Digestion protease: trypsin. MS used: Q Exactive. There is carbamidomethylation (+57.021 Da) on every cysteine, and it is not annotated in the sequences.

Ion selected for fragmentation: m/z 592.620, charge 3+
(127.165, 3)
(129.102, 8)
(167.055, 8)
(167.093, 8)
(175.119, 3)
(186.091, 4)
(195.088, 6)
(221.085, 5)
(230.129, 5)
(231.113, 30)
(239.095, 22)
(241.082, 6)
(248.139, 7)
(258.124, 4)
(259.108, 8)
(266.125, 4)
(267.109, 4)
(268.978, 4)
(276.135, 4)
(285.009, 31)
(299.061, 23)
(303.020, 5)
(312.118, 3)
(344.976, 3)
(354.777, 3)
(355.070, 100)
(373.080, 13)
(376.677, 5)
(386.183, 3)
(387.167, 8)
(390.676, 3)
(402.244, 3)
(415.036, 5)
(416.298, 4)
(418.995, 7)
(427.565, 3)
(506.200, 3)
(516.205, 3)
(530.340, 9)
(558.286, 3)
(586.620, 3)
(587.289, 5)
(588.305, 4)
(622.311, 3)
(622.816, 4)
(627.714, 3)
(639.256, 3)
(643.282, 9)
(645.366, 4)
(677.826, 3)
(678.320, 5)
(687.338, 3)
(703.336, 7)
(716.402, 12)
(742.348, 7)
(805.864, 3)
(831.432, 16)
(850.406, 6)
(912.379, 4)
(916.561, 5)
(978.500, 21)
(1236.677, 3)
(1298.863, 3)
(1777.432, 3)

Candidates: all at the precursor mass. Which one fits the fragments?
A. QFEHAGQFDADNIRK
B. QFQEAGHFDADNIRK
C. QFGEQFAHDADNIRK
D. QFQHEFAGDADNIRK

The answer is QFQEAGHFDADNIRK, option B. The b and y ion matches total 7 for A, 9 for B, 6 for C and 6 for D.

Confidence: very high
Peaks accounted for: y8 (978.500); y7 (831.432); y6 (716.402); b6-H2O (643.282); y4 (530.340); b2-NH3 (259.108); y1-H2O (129.102); b3-NH3 (387.167); a2 (248.139); y13-NH3^2+ (742.348); y12-NH3^2+ (678.320); b2-H2O (258.124); internal-AGH (266.125); y11^2+ iso1 (622.816); y5 (645.366); b2 (276.135); y3 (416.298); b7-H2O^2+ (390.676); y11^2+ (622.311); y12-H2O^2+ (677.826); y9^2+ (558.286); b3-H2O (386.183); precursor-H2O^3+ (586.620); b4-NH3 (516.205)